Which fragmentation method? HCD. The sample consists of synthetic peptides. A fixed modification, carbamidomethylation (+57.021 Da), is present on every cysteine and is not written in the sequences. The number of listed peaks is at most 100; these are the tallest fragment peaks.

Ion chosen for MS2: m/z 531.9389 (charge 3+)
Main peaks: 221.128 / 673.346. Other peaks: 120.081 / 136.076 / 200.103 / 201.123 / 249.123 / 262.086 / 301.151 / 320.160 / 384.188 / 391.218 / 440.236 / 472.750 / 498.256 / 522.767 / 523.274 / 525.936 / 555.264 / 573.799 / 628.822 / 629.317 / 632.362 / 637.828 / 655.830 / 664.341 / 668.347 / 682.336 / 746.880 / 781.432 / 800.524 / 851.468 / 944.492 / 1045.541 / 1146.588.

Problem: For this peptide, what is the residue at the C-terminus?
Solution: R = arginine.

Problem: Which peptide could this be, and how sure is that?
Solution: TFAQTTYLIDHQR
Chance of being right: 0.99
Close rivals: none

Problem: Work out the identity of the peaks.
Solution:
* 440.24 = y3+
* 555.26 = y4+
* 668.35 = y5+
* 781.43 = y6+
* 391.22 = y6++
* 944.49 = y7+
* 472.75 = y7++
* 1045.54 = y8+
* 523.27 = y8++
* 1146.59 = y9+
* 573.80 = y9++
* 637.83 = y10++
* 673.35 = y11++
* 746.88 = y12++
* 498.26 = y12+++
* 249.12 = b2+
* 320.16 = b3+
* 628.82 = y10-H2O++
* 629.32 = y10-NH3++
* 664.34 = y11-H2O++
* 221.13 = a2+
* 525.94 = parent-H2O+++
* 200.10 = AQ internal
* 301.15 = AQT internal
* 120.08 = immonium F
* 136.08 = immonium Y